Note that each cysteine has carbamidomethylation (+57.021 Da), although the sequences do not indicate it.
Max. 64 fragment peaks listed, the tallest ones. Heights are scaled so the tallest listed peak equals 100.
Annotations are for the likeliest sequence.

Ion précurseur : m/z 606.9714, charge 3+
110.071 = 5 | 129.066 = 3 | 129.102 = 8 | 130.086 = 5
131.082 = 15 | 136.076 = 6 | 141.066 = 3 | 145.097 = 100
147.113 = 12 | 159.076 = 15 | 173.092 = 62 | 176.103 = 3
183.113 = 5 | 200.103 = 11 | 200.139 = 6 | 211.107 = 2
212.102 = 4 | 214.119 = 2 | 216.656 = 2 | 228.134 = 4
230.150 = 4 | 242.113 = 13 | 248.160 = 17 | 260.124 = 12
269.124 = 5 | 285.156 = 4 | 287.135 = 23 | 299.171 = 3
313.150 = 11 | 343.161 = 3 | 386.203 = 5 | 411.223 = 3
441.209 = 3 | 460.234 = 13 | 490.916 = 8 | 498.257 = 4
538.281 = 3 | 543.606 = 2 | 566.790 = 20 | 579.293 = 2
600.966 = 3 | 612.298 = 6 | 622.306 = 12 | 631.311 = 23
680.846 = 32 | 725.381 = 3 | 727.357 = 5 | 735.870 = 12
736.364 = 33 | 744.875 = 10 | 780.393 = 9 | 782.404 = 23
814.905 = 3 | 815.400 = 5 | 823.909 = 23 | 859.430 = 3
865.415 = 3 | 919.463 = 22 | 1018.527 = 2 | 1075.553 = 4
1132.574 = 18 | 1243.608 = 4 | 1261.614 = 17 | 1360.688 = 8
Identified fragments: 147.113 = y1 +K | 248.160 = y2 +T | 411.223 = y3 +Y | 498.257 = y4 +S | 612.298 = y5 +N | 725.381 = y6 +L | 782.404 = y7 +G | 919.463 = y8 +H | 460.234 = y8++ | 1018.527 = y9 +V | 1075.553 = y10 +G | 538.281 = y10++ | 1132.574 = y11 +G | 566.790 = y11++ | 1261.614 = y12 +E | 631.311 = y12++ | 1360.688 = y13 +V | 680.846 = y13++ | 744.875 = y14++ +Q | 780.393 = y15++ +A | 823.909 = y16++ +S | 859.430 = y17++ +A | 173.092 = b2 +TA | 260.124 = b3 +S | 129.102 = y1-H2O | 130.086 = y1-NH3 | 230.150 = y2-H2O | 1243.608 = y12-H2O | 622.306 = y12-H2O++ | 735.870 = y14-H2O++ | 736.364 = y14-NH3++ | 814.905 = y16-H2O++ | 815.400 = y16-NH3++ | 242.113 = b3-H2O | 313.150 = b4-H2O | 441.209 = b5-H2O | 145.097 = a2 | 600.966 = parent-H2O+++ | 131.082 = int AS-CO | 141.066 = int AS-H2O | 159.076 = int AS | 200.103 = int AQ | 200.139 = int QV-CO | 214.119 = int GGV | 228.134 = int QV | 269.124 = int SAQ-H2O | 285.156 = int GLN | 287.135 = int SAQ | 299.171 = int AQV | 343.161 = int VEGG | 386.203 = int SAQV | 110.071 = imm(H) | 136.076 = imm(Y)
Putative peptide: TASAQVEGGVHGLNSYTK (0.99)
Monoisotopic mass: 1817.8908 Da
Bond coverage: 17 of 17
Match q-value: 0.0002
Source protein: Inosine-5'-monophosphate dehydrogenase (A0A0F7SXB9)
Protein's organism: Phaffia rhodozyma
Residues whose order the peaks leave open: none

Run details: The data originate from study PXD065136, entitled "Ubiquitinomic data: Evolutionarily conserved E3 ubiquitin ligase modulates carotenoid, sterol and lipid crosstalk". This one is from Phaffia rhodozyma. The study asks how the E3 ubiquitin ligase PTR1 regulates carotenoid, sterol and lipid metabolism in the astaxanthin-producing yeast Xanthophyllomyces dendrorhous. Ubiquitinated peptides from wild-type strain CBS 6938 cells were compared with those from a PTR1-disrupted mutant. Sample details: strain: CBS 6938; material: cells; time: 12 h culture; extract: K-ε-GG ubiquitin remnant peptide enrichment. Cleavage enzyme: trypsin. Instrument: Q Exactive HF-X; fragmentation: HCD.